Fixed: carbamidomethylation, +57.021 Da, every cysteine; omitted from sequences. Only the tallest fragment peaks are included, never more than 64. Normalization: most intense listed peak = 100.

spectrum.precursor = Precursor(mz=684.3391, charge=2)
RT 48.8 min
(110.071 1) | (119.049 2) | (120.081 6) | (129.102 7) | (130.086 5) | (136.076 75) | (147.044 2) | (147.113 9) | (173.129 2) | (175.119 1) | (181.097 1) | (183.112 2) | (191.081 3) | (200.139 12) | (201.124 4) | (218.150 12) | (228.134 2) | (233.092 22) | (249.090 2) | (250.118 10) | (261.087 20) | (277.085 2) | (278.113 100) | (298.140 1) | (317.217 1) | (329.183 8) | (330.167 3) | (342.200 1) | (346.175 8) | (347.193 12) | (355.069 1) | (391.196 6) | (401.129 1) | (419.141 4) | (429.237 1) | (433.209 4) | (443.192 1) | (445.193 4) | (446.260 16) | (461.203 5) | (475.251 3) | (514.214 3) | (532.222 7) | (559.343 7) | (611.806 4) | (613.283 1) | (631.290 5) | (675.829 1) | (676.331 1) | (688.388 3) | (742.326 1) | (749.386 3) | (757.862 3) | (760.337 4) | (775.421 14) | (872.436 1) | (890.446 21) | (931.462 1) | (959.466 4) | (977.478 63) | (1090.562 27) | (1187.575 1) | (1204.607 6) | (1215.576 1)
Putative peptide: YNISDSEIVEAK
ID confidence: near certain
Molecular formula: C59H94N14O23; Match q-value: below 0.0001; Organism: Nasonia vitripennis; Neutral mass: 1366.664 Da
What each peak is: 147.113 [y1] | 218.150 [y2] | 347.193 [y3] | 446.260 [y4] | 559.343 [y5] | 688.388 [y6] | 775.421 [y7] | 890.446 [y8] | 977.478 [y9] | 1090.562 [y10] | 1204.607 [y11] | 278.113 [b2] | 391.196 [b3] | 129.102 [y1-H2O] | 130.086 [y1-NH3] | 200.139 [y2-H2O] | 201.124 [y2-NH3] | 329.183 [y3-H2O] | 330.167 [y3-NH3] | 429.237 [y4-NH3] | 872.436 [y8-H2O] | 959.466 [y9-H2O] | 1187.575 [y11-NH3] | 261.087 [b2-NH3] | 461.203 [b4-NH3] | 250.118 [a2] | 675.829 [p-NH3++] | 228.134 [int(NI)] | 342.200 [int(EIV)] | 419.141 [int(SDSE)] | 445.193 [int(DSEI)] | 136.076 [Y immonium] | 676.331 [p-NH3++ isotope]

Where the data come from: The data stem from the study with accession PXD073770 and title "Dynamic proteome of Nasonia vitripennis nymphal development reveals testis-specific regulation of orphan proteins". Source species: Nasonia vitripennis. The peptides result from digestion with trypsin. Instrument | Q Exactive HF.